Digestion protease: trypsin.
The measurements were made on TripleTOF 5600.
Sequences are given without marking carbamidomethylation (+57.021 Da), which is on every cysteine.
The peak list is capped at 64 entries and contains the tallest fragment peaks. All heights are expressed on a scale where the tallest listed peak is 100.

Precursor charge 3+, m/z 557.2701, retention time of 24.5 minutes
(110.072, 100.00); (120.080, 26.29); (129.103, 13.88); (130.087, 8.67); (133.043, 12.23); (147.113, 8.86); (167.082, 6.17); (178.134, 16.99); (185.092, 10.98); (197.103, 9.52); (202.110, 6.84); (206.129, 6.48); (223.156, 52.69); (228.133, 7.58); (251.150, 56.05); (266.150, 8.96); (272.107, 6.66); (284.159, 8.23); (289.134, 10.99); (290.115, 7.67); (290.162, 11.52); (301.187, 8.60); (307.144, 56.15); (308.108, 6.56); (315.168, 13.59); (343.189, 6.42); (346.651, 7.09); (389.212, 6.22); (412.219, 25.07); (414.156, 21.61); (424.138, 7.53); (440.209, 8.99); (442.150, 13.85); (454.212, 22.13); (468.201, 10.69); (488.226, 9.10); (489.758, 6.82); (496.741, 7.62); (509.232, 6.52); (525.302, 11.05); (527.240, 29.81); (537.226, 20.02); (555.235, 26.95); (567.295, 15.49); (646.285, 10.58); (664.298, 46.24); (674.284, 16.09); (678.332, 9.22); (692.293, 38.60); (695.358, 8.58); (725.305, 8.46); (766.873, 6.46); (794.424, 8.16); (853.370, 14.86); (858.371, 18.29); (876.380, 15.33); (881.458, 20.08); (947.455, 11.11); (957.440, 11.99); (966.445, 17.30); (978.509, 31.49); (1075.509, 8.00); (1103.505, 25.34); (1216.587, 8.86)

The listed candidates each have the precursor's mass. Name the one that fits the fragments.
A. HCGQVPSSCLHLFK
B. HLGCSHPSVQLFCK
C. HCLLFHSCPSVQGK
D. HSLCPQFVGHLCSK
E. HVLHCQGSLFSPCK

B, namely HLGCSHPSVQLFCK. Series b and y, matched ions: 3 for A, 19 for B, 2 for C, 2 for D and 3 for E.

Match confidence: secure, 99%
Labelled peaks: 147.113 [y1] | 307.144 [y2] | 454.212 [y3] | 567.295 [y4] | 695.358 [y5] | 794.424 [y6] | 881.458 [y7] | 978.509 [y8] | 489.758 [y8++] | 766.873 [y13++] | 251.150 [b2] | 468.201 [b4] | 555.235 [b5] | 692.293 [b6] | 346.651 [b6++] | 876.380 [b8] | 488.226 [b9++] | 1103.505 [b10] | 1216.587 [b11] | 129.103 [y1-H2O] | 130.087 [y1-NH3] | 289.134 [y2-H2O] | 290.115 [y2-NH3] | 678.332 [y5-NH3] | 290.162 [b3-H2O] | 537.226 [b5-H2O] | 674.284 [b6-H2O] | 858.371 [b8-H2O] | 957.440 [b9-H2O] | 223.156 [a2] | 440.209 [a4] | 527.240 [a5] | 664.298 [a6] | 1075.509 [a10] | 167.082 [internal-PS-H2O] | 185.092 [internal-PS] | 228.133 [internal-VQ] | 266.150 [internal-PSV-H2O] | 284.159 [internal-PSV] | 308.108 [internal-FC] | 315.168 [internal-SVQ] | 412.219 [internal-PSVQ] | 442.150 [internal-GCSH] | 525.302 [internal-PSVQL] | 110.072 [imm H] | 120.080 [imm F] | 133.043 [imm C(cam)]